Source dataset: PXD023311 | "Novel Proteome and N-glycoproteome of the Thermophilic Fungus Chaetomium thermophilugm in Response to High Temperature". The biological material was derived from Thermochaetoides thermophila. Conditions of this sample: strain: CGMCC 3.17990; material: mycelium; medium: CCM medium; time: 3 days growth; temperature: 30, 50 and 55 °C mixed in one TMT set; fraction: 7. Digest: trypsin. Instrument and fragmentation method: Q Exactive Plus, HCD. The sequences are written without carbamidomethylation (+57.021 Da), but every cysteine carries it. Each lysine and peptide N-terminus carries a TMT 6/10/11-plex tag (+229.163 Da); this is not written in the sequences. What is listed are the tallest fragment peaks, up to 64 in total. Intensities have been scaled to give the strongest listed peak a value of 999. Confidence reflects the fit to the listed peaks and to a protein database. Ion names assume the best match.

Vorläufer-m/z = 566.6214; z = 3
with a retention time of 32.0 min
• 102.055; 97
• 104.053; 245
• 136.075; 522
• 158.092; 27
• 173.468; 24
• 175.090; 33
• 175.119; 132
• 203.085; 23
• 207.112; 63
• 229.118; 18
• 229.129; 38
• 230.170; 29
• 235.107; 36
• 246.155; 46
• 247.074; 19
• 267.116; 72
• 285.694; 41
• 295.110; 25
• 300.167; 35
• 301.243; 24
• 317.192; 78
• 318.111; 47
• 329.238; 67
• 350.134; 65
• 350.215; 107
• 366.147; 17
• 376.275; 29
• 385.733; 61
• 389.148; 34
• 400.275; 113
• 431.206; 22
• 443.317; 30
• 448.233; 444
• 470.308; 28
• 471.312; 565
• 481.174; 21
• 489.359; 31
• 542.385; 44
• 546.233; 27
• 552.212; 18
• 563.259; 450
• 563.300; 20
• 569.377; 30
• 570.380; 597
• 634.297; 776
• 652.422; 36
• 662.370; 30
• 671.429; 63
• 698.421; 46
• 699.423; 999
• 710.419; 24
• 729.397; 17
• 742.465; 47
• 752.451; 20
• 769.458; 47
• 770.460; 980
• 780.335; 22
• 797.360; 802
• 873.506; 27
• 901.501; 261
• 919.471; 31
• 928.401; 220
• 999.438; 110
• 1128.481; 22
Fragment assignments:
699.423  b(5)+
770.460  b(6)+
797.360  y(7)+
634.297  y(6)+
570.380  b(4)+
471.312  b(3)+
136.075  imm. Y
563.259  y(5)+
448.233  y(4)+
901.501  b(7)+
104.053  imm. M
928.401  y(8)+
175.119  y(1)+
400.275  b(2)+
999.438  y(9)+
102.055  imm. E
317.192  y(3)+
267.116  internal MY-CO
329.238  b(1)+
350.134  internal YAD
671.429  a(5)+
207.112  internal YA-CO
742.465  a(6)+
318.111  internal ADM
246.155  y(2)+
542.385  a(4)+
229.129  y(2)-NH3+
235.107  internal YA
300.167  y(3)-NH3+
389.148  internal ADMA
175.090  internal AM-CO
443.317  a(3)+
230.170  cleaved tag
158.092  y(1)-NH3+
546.233  y(5)-NH3+
873.506  a(7)+
295.110  internal MY
301.243  a(1)+
203.085  internal AM
1128.481  y(10)+
780.335  y(7)-NH3+
431.206  y(4)-NH3+
481.174  internal MYAD
752.451  b(6)-H2O+
247.074  internal DM
229.118  internal VE
366.147  internal AMY
Best hit: VAAVEAMYADMAAR [almost certain]
Modified residues: only the fixed ones | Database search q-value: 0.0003 | Source protein: 60S ribosomal protein L20 (CTHT_0056900, G0SCE2) | Species: Chaetomium thermophilum | Precursor neutral mass: 1696.842 Da | Order not shown by the fragments: none